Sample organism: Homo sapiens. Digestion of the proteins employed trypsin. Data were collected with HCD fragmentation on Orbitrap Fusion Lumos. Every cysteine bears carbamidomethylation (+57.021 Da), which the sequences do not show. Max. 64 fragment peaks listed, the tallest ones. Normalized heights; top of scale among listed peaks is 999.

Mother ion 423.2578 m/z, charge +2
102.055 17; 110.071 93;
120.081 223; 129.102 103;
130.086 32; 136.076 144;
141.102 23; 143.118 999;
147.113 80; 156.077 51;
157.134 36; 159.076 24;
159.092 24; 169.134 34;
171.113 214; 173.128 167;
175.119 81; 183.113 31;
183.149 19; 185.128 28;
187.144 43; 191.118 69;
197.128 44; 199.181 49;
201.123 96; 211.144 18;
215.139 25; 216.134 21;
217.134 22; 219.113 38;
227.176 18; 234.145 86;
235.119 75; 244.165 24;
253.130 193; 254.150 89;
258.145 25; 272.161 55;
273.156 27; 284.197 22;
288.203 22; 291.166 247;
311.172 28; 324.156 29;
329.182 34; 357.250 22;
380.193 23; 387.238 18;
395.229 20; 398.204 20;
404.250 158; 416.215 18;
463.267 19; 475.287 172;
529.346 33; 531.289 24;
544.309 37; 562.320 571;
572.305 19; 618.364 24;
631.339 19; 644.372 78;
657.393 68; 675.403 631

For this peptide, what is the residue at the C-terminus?
Lysine (K).

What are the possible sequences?
GILSALGSK
ID confidence: very high
Other candidates: none in contention

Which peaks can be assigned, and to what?
147.113 y1; 234.145 y2; 291.166 y3; 404.250 y4; 475.287 y5; 562.320 y6; 675.403 y7; 171.113 b2; 284.197 b3; 129.102 y1-H2O; 130.086 y1-NH3; 216.134 y2-H2O; 273.156 y3-H2O; 544.309 y6-H2O; 657.393 y7-H2O; 143.118 a2; 157.134 int(AL-CO); 159.076 int(SA); 173.128 int(LS-CO); 183.113 int(LS-H2O); 185.128 int(AL); 199.181 int(IL-CO); 201.123 int(LS); 227.176 int(IL); 254.150 int(LSA-H2O); 258.145 int(LGS); 272.161 int(LSA); 329.182 int(SALG)